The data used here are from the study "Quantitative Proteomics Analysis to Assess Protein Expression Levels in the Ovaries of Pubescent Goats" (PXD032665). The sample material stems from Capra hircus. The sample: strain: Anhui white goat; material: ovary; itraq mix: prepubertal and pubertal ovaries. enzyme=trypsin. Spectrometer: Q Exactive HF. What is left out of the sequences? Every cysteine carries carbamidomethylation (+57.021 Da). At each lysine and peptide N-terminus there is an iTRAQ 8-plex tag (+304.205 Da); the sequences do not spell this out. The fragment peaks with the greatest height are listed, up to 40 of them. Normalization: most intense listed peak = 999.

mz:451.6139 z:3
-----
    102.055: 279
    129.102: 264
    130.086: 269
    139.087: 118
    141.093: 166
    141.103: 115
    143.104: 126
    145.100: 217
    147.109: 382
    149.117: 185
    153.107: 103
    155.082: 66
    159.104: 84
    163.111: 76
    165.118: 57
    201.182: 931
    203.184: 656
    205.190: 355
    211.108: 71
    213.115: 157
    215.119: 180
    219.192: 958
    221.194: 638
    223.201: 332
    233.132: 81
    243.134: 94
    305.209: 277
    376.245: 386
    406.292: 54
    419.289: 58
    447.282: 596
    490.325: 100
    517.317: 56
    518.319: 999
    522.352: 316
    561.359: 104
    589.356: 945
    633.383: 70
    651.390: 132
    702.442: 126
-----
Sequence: AAAALEAK - almost certain
Mods: only the fixed ones
Monoisotopic mass: 1351.8285 Da
Error: -6.3 ppm
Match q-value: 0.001
Precursor neutral mass: 1351.820 Da
Order not shown by the fragments: A7-K8
Fragment ions:
102.06 immonium E
305.21 tag ion
376.25 b1
419.29 a2
447.28 b2
490.33 a3
518.32 b3
522.35 y2
561.36 a4
589.36 b4
633.38 y3-H2O
651.39 y3
702.44 b5